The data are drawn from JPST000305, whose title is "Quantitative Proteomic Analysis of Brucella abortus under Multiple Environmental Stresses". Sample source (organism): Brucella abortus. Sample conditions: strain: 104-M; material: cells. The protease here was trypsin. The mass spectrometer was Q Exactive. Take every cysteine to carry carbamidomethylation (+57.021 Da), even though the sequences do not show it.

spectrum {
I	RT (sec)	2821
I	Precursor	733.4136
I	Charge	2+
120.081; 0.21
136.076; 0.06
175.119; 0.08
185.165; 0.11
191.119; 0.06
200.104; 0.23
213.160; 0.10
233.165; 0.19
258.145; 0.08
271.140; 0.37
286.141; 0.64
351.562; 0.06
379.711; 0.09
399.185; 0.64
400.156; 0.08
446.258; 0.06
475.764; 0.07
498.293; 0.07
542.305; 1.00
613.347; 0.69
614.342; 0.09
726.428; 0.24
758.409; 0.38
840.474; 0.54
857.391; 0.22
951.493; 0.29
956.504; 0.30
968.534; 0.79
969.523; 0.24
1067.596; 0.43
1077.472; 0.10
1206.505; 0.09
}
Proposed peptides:
#1 ADVLVQNLAPGAAAR - near certain, 99%
Modified residues: none; Monoisotopic mass: 1464.8049 Da; Matched intensity: 63%; Cleavages seen: 8 of 14; From protein: CAIB/BAIF family protein (BruAb2_0161, Q579S9); Precursor neutral mass: 1464.813 Da; Order not fixed by the main ion series: A1-V3, P10-A14
Fragment matches:
mz,ion
175.119,y1
542.305,y6
613.347,y7
726.428,y8
840.474,y9
968.534,y10
1067.596,y11
286.141,b3
498.293,b5
258.145,a3
185.165,int. VL-CO
200.104,int. GAA
213.160,int. VL
271.140,int. GAAA